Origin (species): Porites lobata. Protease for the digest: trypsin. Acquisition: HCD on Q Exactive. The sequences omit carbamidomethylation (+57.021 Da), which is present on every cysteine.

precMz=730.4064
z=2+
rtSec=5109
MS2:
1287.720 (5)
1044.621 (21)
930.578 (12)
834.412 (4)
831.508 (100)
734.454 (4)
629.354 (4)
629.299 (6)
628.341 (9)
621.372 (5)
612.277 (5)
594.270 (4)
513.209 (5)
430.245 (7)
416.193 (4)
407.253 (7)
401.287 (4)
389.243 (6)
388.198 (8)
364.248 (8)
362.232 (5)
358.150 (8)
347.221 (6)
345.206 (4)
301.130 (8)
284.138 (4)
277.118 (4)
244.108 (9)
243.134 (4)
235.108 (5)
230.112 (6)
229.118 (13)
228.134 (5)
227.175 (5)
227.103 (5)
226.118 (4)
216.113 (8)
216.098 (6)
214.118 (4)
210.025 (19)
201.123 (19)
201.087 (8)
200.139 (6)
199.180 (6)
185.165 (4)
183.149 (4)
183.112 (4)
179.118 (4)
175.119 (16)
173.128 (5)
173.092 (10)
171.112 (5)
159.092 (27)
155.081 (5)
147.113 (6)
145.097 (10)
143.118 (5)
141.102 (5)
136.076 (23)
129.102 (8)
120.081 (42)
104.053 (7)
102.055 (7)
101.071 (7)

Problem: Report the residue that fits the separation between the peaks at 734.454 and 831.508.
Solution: The spacing of 97.054 matches proline (P), whose residue mass is 97.053.

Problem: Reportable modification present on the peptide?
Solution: Negative.

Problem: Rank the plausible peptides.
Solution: TAGWNVPIGYLLR
Reliability: near certain
Not ruled out: nothing close

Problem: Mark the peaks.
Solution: 136.076 -> imm Y, 143.118 -> int IG-CO, 145.097 -> a2, 155.081 -> b2-H2O, 159.092 -> imm W, 171.112 -> int IG, 173.092 -> b2, 175.119 -> y1, 199.180 -> int LL-CO, 214.118 -> int NV, 216.113 -> int GW-CO, 227.175 -> int LL, 230.112 -> b3, 244.108 -> int GW, 301.130 -> int WN, 358.150 -> int GWN, 388.198 -> a4, 401.287 -> y3, 416.193 -> b4, 513.209 -> b5-NH3, 612.277 -> b6-NH3, 621.372 -> y5, 629.299 -> b6, 734.454 -> y6, 831.508 -> y7, 930.578 -> y8, 1044.621 -> y9, 1287.720 -> y11

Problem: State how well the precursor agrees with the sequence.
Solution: Using the theoretical m/z of 730.4064, one obtains an error of -0.1 ppm.

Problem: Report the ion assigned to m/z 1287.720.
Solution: For m/z 1287.720, the assignment is y11: the last 11 residues (GWNVPIGYLLR), charge 1+.

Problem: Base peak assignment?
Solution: Peak at m/z 831.508, assigned y7: the last 7 residues (PIGYLLR), charge 1+.

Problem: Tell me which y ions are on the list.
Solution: y1, y3, y5, y6, y7, y8, y9 and y11.